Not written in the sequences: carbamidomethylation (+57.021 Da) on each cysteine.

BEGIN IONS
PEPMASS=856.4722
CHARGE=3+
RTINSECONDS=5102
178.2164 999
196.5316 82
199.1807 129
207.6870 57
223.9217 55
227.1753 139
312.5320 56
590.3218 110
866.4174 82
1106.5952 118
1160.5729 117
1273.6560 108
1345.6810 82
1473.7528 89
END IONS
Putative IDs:
* LLEPLVTQVTTLVNTNSK(gg)GPSNK | weak
* LLEPLVTQVTTLVNTNSKGPSNK(gg) | very weak
The doubt is over which residue is modified.
Fragment ions for the first candidate: {"b2": 227.1753, "a2": 199.1807, "y20^2": 1106.5952, "y10": 1160.5729, "y13": 1473.7528}

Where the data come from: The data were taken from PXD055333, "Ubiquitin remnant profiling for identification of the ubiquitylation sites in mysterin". The sample is from Homo sapiens. Sample details: strain: HEK293T; material: cells; genotype: mysterin RING finger and RZ finger mutant (H4014N/H4509A) overexpression; extract: K-ε-GG ubiquitin remnant peptide enrichment. Proteolytic enzyme: trypsin. Peptides were fragmented with HCD and the spectra were recorded on Orbitrap Fusion Lumos.